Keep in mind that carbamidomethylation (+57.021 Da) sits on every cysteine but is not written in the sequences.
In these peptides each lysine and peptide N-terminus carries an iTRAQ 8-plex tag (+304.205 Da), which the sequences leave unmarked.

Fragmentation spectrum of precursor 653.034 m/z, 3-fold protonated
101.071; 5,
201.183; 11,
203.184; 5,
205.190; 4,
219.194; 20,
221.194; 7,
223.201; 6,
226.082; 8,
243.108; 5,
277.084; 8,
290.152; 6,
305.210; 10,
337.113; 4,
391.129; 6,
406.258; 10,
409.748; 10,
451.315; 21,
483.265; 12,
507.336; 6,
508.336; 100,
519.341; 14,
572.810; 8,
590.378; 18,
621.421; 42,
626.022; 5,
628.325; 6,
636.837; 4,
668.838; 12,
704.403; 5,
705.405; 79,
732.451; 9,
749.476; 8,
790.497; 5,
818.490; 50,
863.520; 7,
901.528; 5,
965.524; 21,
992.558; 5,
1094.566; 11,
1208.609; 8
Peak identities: y2 (508.336) | b4 (705.405) | b5 (818.490) | y3 (621.421) | b6 (965.524) | y1 (451.315) | b3 (590.378) | b2 (519.341) | b7 (1094.566) | b1 (406.258) | whole tag (305.210) | y4-17 (732.451) | y4 (749.476) | int. M[+15.9949]E (277.084) | b8 (1208.609) | y5 (863.520) | int. M[+15.9949]EN (391.129) | imm Q (101.071) | b6-64 (901.528) | a5 (790.497) | y6 (992.558) | int. NQ (243.108)
Best candidate: TLADIM[+15.9949]ENQLGK
Match confidence: high
Molecular formula: C70[13C]14H145N21[15N]2O27S | Calculated mass: 1956.0811 Da | Bonds covered: 11 of 11 | Protein: Dihydrolipoamide acetyltransferase component of pyruvate dehydrogenase complex (DHLTA_3, B7GDA9) | Residues whose order the peaks leave open: none

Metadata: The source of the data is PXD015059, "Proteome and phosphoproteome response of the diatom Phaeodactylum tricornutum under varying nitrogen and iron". Biological source: Phaeodactylum tricornutum. Digestion protease: trypsin. Mass spectrometer: LTQ Orbitrap Velos.